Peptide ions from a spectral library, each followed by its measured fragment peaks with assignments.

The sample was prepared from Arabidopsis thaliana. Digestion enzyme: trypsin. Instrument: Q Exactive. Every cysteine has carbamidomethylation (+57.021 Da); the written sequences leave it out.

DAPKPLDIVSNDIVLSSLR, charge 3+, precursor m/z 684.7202
317.108; 19.0 int(SND)
462.266; 35.8 y(4)
518.786; 5.2 b(10) 2+
540.292; 9.9
551.326; 7.6 int(PKPLD)
575.352; 61.8 y(5)
633.325; 11.3 b(12) 2+
664.410; 30.6 int(PKPLDI)
674.425; 100.0 y(6)
737.385; 52.6 b(7)
763.483; 34.3
787.512; 40.8 y(7)
850.472; 56.9 b(8)
859.509; 31.4
902.537; 27.9 y(8)
949.540; 22.1 b(9)
1007.576; 15.8
1016.579; 28.7 y(9)
1086.570; 40.3
1103.612; 91.2 y(10)
1265.641; 48.3 b(12)
Confidence: 99%

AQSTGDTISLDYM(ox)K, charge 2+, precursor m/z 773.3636
381.222; 16.5
457.213; 13.7 y(3)
494.312; 10.0
520.241; 6.5
572.244; 13.8 y(4)
685.324; 9.6 y(5)
693.352; 8.8
708.353; 10.5 y(6)-CH4SO
764.865; 8.2
807.387; 10.1
885.434; 11.4 y(7)
899.431; 23.3
906.461; 13.5
986.488; 18.1 y(8)
1000.470; 17.2
1094.543; 24.0 y(10)-CH4SO
1132.557; 14.5
1158.535; 20.1 y(10)
1195.565; 17.0
1260.573; 14.1
1282.619; 68.0 y(12)-CH4SO
1346.613; 100.0 y(12)
Confidence: 99%